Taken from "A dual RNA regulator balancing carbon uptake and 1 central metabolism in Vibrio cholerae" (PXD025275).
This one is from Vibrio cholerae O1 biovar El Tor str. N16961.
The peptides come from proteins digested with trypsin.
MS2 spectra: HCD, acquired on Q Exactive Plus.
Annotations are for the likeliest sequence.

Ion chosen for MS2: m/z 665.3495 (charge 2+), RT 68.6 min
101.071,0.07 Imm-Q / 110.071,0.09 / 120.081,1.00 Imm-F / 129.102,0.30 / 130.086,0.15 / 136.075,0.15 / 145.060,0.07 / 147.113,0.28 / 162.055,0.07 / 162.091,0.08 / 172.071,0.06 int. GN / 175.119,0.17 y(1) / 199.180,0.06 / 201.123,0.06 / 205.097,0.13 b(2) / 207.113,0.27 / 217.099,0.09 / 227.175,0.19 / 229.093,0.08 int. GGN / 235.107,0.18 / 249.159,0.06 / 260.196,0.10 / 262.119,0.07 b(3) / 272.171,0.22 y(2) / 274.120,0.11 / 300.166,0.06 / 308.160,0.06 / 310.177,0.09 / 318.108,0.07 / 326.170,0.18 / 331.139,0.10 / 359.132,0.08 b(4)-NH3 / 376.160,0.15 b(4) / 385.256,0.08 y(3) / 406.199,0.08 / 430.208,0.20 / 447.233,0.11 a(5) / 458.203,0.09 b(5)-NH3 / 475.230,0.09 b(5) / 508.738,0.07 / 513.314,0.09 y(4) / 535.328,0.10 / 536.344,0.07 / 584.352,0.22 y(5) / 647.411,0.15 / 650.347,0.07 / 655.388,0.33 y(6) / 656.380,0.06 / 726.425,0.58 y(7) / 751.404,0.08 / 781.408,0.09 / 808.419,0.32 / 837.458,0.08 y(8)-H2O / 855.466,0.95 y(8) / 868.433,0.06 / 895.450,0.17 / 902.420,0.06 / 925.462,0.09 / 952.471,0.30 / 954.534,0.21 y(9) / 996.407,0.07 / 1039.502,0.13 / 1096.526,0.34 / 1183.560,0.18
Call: FGGNVEAAAQLPR (confident, 99%)
Modifications: none; Monoisotopic mass: 1328.6837 Da; Share of listed intensity explained: 47%; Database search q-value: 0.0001; Source protein: Trigger factor (tig, Q9KQS5); Residues: 322-334; Measured neutral mass: 1328.684 Da; Order not fixed by the main ion series: F1-G2